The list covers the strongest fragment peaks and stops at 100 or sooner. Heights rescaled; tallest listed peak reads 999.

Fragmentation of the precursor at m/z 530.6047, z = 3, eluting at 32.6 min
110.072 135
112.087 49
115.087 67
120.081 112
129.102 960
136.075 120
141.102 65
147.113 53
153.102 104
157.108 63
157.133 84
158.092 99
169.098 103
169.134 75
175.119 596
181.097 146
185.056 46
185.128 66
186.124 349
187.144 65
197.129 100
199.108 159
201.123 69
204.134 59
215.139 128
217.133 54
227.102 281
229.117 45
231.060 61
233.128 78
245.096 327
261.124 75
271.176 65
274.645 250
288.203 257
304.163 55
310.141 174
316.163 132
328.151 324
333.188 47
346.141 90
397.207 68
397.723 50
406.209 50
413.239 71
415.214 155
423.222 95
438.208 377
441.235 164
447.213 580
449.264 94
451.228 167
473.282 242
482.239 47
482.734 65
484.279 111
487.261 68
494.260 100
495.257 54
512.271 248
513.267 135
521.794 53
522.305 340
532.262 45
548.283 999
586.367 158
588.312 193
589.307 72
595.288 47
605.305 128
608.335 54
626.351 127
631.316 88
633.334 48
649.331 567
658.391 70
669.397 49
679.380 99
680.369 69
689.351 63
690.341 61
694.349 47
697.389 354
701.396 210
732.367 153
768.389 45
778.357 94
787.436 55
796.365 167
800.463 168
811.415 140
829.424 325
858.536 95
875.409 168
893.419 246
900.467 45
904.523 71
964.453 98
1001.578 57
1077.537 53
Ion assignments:
175.119,y1
304.163,y2
451.228,y3
548.283,y4
274.645,y4^2
649.331,y5
796.365,y6
893.419,y7
447.213,y7^2
964.453,y8
482.734,y8^2
1077.537,y9
186.124,b2
513.267,b5
626.351,b6
697.389,b7
397.723,b8^2
157.108,y1-18
158.092,y1-17
631.316,y5-18
316.163,y5-18^2
732.367,y6-64
778.357,y6-18
829.424,y7-64
875.409,y7-18
415.214,y7-64^2
438.208,y7-18^2
169.098,b2-17
495.257,b5-18
608.335,b6-18
679.380,b7-18
669.397,a7
157.133,internal LA-28
181.097,internal TP-18
185.128,internal LA
187.144,internal TL-28
197.129,internal TL-18
199.108,internal TP
215.139,internal TL
227.102,internal PE
245.096,internal PM[Oxidation]
310.141,internal PET-18
328.151,internal PET
346.141,internal PM[Oxidation]T
441.235,internal PETL
512.271,internal PETLA
112.087,R-17 immonium
120.081,F immonium
Best candidate: GKPETLAPM[Oxidation]TPFER
Assignment confidence: 98%
PTMs: oxidation on M9; Calculated mass: 1588.7919 Da; Intensity explained: 62%; Bonds covered: 10 of 13; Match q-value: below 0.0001; Organism: Frankia alni; Measured neutral mass: 1588.792 Da

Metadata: This sample is of Frankia alni ACN14a origin. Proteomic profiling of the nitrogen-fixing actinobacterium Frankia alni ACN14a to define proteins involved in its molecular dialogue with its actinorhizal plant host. Sample conditions: strain: ACN14a. The digesting enzyme was trypsin. Instrument = Q Exactive.